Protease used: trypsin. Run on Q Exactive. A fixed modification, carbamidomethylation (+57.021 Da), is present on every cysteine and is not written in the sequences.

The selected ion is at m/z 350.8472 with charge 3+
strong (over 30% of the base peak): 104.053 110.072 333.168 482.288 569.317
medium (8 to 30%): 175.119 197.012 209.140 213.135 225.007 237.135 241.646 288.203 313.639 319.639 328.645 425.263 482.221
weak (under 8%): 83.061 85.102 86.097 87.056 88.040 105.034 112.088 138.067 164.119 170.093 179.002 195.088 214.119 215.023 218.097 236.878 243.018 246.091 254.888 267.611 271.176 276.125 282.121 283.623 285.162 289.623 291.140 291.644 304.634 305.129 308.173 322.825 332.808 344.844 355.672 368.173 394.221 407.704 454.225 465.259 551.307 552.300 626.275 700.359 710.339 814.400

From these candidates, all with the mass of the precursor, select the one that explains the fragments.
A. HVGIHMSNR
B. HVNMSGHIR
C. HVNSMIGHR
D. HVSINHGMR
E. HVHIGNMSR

The answer is B, HVNMSGHIR.

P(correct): 99%
Marked peaks:
| m/z | ion |
|---|---|
| 86.097 | imm. L/I |
| 87.056 | imm. N |
| 104.053 | imm. M |
| 110.072 | imm. H |
| 112.088 | imm. R-NH3 |
| 175.119 | y1 |
| 195.088 | int. GH |
| 209.140 | a2 |
| 213.135 | y3++ |
| 214.119 | int. VN |
| 218.097 | int. NM-CO |
| 237.135 | b2 |
| 241.646 | y4++ |
| 246.091 | int. NM |
| 271.176 | y2-NH3 |
| 276.125 | b5-H2O++ |
| 282.121 | int. SGH |
| 285.162 | y5++ |
| 288.203 | y2 |
| 304.634 | b6-H2O++ |
| 305.129 | b6-NH3++ |
| 308.173 | int. GHI |
| 313.639 | b6++ |
| 333.168 | b3-H2O |
| 344.844 | parent-H2O+++ |
| 407.704 | y7++ |
| 425.263 | y3 |
| 454.225 | a4 |
| 465.259 | y4-NH3 |
| 482.221 | b4 |
| 482.288 | y4 |
| 551.307 | y5-H2O |
| 569.317 | y5 |
| 626.275 | b6 |
| 700.359 | y6 |
| 814.400 | y7 |